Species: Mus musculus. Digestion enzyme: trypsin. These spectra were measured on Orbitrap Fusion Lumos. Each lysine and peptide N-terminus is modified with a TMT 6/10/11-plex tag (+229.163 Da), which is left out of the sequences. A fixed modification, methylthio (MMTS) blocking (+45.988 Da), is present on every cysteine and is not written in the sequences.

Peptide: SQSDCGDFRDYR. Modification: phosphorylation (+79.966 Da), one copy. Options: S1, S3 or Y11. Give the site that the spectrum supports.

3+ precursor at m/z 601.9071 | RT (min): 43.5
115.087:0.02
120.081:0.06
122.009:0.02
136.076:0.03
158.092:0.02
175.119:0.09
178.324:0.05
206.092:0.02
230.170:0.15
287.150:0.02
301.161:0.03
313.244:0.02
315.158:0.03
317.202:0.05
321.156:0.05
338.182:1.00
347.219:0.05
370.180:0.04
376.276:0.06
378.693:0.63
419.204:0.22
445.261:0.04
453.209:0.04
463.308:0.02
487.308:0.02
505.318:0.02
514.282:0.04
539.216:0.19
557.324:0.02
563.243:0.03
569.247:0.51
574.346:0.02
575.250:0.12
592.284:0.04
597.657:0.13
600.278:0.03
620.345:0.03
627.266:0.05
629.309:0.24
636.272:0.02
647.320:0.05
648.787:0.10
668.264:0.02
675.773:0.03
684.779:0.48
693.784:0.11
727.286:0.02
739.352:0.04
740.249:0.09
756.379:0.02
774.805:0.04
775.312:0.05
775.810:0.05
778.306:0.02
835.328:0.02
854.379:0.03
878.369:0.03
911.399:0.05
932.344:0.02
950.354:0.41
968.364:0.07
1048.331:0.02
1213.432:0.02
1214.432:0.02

Assigned site S3: SQS(ph)DCGDFRDYR. A fit to b1+ at 317.202 and b2+ at 445.261 is obtained with S3 and not with S1. A modification at S3 accounts for y2+ at 338.182, y5++ at 378.693 and y8++ at 539.216, whereas one at Y11 does not.

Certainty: 99%
Peak identities: 120.081 [imm. F], 136.076 [imm. Y], 158.092 [y1-NH3+], 175.119 [y1+], 230.170 [cleaved tag], 317.202 [b1+], 321.156 [y2-NH3+], 338.182 [y2+], 370.180 [y5-NH3++], 378.693 [y5++], 419.204 [int. DFR], 445.261 [b2+], 453.209 [y3+], 514.282 [b3-H3PO4+], 539.216 [y8++], 569.247 [precursor-H3PO4+++], 592.284 [y4-NH3+], 627.266 [b9-H3PO4++], 629.309 [b4-H3PO4+], 684.779 [b10-H3PO4++], 727.286 [b4+], 739.352 [y5-NH3+], 756.379 [y5+], 778.306 [b5-H3PO4+], 835.328 [b6-H3PO4+], 854.379 [y6-NH3+], 911.399 [y7-NH3+], 950.354 [b7-H3PO4+], 1048.331 [b7+]